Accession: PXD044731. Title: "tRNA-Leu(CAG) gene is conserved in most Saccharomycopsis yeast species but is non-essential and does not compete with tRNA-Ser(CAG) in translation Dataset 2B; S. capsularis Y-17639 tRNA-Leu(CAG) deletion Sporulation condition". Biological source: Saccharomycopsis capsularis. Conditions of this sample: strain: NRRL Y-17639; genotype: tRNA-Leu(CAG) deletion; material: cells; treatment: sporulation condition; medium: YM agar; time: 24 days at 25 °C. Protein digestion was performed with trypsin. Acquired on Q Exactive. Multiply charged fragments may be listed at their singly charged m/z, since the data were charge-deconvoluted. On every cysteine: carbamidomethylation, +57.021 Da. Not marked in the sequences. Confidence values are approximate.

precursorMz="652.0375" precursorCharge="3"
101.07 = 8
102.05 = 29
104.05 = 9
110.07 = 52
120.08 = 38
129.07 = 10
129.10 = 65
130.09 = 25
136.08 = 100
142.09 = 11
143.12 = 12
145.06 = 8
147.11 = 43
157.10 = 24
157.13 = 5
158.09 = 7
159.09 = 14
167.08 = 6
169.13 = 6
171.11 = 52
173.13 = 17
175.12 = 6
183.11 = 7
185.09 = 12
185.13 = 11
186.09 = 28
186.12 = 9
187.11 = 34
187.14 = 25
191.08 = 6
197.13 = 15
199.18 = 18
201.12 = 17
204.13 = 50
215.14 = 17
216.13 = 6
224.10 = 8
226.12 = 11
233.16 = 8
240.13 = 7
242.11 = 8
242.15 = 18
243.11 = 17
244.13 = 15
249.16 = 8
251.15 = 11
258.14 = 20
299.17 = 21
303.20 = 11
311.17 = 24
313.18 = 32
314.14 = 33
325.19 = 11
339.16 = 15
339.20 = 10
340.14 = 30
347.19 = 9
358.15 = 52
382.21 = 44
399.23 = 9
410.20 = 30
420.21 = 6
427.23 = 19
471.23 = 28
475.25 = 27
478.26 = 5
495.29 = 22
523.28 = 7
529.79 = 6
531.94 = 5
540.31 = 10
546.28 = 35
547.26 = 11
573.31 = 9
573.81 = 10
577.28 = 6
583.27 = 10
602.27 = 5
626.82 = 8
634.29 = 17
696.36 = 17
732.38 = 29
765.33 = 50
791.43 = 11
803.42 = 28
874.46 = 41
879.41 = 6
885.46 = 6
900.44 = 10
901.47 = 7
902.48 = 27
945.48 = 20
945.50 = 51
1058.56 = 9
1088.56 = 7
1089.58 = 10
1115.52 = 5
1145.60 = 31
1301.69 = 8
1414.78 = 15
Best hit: LGANAILGVSLAASRAAAAEK
Confidence: 0.90
Could also be: n/a
Intensity explained: 35%; Bonds covered: 12 of 20; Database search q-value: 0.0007; Protein: Enolase 1 (ENO1, P00924); Neutral mass: 1953.091 Da; Residues whose order the peaks leave open: L1-G2, N4-A5, G8-V9, S14-A18, A19-E20
Marked peaks:
m/z 147.11: y1
m/z 347.19: y3
m/z 803.42: y8
m/z 874.46: y9
m/z 945.50: y10
m/z 529.79: y11^2
m/z 1145.60: y12
m/z 573.31: y12^2
m/z 1301.69: y14
m/z 1414.78: y15
m/z 171.11: b2
m/z 242.15: b3
m/z 427.23: b5
m/z 540.31: b6
m/z 129.10: y1-H2O
m/z 130.09: y1-NH3
m/z 258.14: y2-H2O
m/z 791.43: y17-NH3^2
m/z 339.16: b4-NH3
m/z 410.20: b5-NH3
m/z 523.28: b6-NH3
m/z 143.12: a2
m/z 399.23: a5
m/z 226.12: internal GVS-H2O
m/z 243.11: internal GAN
m/z 244.13: internal GVS
m/z 299.17: internal NAI
m/z 314.14: internal GANA
m/z 102.05: imm E